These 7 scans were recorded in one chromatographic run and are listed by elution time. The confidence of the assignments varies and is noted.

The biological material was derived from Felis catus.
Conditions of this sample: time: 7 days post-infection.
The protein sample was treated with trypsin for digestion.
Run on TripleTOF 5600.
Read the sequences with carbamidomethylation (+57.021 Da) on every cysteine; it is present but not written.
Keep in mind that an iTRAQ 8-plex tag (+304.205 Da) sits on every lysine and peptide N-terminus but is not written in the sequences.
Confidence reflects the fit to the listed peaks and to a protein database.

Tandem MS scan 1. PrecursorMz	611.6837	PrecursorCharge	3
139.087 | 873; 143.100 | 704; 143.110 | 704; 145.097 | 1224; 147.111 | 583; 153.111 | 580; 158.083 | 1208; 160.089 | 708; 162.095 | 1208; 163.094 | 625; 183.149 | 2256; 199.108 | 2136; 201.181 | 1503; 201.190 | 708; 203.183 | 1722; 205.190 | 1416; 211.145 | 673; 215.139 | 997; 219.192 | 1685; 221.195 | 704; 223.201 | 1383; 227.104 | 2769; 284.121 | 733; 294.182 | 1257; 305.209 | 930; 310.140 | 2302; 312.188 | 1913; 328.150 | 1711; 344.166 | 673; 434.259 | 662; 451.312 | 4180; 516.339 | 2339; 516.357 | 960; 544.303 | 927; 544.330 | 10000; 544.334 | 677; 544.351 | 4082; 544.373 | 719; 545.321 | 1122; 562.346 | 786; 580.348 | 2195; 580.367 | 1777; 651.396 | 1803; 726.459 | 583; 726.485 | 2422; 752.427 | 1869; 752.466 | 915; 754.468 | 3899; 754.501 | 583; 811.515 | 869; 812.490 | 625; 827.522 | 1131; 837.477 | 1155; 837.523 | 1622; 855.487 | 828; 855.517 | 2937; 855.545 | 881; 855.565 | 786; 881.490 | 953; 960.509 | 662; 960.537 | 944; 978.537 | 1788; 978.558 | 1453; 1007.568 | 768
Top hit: no reliable match
Observed mass: 1832.029 Da

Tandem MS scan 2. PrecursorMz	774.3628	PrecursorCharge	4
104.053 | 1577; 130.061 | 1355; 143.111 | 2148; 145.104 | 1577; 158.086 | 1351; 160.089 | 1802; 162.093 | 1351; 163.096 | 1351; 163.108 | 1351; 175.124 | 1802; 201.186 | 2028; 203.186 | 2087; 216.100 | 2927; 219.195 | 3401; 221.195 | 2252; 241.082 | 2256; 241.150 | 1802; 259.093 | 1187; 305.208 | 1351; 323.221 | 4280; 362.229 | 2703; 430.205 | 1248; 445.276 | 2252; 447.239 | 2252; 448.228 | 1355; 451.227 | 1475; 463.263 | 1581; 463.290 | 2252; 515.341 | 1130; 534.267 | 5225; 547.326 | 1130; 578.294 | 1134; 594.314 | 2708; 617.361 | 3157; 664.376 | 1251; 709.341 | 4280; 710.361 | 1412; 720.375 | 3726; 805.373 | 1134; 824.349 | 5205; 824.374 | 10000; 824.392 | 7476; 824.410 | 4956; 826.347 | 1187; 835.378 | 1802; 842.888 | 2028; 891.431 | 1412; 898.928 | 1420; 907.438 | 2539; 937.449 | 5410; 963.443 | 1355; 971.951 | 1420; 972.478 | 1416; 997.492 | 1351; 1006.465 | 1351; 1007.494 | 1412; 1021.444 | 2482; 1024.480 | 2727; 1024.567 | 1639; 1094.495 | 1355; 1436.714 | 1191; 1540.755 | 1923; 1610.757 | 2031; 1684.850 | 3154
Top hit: no reliable match
Observed mass: 3093.422 Da

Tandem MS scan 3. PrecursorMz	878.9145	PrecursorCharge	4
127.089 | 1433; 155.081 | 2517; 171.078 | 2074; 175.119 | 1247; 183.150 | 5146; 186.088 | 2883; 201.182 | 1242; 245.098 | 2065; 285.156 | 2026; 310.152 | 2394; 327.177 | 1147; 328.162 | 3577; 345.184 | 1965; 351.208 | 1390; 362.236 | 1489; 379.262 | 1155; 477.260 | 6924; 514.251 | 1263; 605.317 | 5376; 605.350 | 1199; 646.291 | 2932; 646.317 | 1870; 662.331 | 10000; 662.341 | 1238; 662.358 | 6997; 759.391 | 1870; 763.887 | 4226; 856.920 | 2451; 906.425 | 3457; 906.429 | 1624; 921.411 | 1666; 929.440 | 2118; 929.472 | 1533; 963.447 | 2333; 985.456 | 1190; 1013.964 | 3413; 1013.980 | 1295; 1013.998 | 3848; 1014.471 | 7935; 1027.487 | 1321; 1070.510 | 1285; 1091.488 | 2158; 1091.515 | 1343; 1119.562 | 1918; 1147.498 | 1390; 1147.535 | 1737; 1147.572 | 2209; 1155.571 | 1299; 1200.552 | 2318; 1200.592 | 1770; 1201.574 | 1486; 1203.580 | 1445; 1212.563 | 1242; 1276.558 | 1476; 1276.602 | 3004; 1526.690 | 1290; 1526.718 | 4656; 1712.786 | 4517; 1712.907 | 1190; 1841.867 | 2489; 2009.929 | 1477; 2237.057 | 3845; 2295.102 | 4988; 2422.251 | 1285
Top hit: not identified
Observed mass: 3511.629 Da

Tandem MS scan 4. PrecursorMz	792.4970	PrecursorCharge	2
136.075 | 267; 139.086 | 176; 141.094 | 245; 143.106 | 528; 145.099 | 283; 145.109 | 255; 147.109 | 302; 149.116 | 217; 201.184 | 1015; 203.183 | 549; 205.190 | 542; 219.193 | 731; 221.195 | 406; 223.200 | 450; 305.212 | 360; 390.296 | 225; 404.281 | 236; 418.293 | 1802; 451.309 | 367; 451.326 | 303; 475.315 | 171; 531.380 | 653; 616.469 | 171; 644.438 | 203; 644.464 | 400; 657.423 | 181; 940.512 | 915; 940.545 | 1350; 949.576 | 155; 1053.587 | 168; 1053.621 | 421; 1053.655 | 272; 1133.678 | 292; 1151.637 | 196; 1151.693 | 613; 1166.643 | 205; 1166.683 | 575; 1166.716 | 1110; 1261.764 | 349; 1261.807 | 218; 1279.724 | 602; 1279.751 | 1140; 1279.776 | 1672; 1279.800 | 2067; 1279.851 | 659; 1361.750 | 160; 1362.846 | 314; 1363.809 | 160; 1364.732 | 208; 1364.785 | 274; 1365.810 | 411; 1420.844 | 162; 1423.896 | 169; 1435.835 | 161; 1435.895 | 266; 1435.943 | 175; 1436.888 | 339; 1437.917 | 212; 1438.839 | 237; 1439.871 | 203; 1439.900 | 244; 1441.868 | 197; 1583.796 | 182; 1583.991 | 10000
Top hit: unknown
Observed mass: 1582.979 Da

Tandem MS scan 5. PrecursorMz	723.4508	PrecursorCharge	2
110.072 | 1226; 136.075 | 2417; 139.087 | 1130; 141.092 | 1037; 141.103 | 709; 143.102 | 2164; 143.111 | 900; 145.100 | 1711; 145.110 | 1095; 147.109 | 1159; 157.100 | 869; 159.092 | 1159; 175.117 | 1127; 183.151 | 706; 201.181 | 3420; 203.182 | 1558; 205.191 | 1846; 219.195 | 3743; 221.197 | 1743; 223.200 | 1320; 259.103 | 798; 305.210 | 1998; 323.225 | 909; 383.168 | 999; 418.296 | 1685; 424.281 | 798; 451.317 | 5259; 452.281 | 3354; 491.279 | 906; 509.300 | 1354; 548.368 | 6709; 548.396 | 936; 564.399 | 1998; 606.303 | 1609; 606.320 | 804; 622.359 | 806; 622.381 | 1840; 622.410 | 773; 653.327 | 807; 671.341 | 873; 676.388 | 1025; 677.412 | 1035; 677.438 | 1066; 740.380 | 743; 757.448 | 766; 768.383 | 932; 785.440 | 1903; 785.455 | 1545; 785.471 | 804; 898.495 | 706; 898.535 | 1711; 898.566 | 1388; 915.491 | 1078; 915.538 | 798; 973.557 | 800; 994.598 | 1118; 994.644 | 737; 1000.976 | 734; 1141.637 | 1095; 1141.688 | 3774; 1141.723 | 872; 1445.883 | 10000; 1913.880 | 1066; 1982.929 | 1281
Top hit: FGLYLPK
Match confidence: leaning
Observed mass: 1444.887 Da
Ion assignments: 548.368 [y_2] | 451.317 [y_1] | 452.281 [b_1] | 136.075 [imm(Y)] | 305.210 [intact tag] | 622.381 [b_3] | 898.535 [b_5] | 785.455 [b_4] | 509.300 [b_2] | 424.281 [a_1] | 757.448 [a_4]

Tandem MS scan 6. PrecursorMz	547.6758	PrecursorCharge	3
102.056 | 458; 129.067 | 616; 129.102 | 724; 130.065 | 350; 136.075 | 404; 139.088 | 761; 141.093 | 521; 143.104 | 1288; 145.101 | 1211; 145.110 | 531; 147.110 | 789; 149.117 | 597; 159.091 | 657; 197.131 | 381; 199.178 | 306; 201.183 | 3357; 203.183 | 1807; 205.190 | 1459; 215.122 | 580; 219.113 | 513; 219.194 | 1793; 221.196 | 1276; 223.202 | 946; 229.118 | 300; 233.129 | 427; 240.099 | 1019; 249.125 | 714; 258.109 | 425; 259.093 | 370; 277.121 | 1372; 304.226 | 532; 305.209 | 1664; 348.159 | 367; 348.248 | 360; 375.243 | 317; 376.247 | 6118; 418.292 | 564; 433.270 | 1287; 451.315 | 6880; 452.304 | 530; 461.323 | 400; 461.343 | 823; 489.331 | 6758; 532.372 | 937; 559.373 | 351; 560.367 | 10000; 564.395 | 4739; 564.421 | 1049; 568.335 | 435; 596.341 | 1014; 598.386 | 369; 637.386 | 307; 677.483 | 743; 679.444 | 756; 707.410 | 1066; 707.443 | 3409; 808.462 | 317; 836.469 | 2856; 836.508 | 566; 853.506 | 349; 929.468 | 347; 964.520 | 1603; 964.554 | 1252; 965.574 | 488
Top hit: ALAFEQLLK
Match confidence: tentative
Runners-up: ALAFEQIIK (tentative)
Observed mass: 1640.006 Da
Ion assignments under the best match: 560.367 [b_3] | 451.315 [y_1] | 489.331 [b_2] | 376.247 [b_1] | 564.395 [y_2] | 707.443 [b_4] | 836.469 [b_5] | 305.209 [intact tag] | 532.372 [a_3] | 679.444 [a_4] | 677.483 [y_3] | 219.113 [internal-AF] | 102.056 [imm(E)] | 568.335 [y_7-NH3++] | 258.109 [internal-EQ] | 348.248 [a_1]

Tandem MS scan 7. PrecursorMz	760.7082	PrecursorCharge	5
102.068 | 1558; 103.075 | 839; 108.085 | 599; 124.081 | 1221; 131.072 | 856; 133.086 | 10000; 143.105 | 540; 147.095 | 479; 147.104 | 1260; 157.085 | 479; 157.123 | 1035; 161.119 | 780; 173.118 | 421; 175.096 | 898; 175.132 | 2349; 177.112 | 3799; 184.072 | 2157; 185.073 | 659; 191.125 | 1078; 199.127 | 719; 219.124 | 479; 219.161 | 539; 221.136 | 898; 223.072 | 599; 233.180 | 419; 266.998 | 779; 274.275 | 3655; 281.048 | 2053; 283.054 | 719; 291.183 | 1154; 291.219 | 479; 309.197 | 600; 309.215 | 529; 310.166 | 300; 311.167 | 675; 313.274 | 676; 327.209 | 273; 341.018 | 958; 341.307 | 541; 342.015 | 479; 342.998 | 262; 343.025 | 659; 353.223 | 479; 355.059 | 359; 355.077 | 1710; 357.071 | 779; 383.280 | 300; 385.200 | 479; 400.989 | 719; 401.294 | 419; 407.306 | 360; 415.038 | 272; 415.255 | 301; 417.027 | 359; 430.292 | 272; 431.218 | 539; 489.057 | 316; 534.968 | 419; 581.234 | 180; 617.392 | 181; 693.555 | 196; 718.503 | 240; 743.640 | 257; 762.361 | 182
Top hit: none found
Observed mass: 3798.505 Da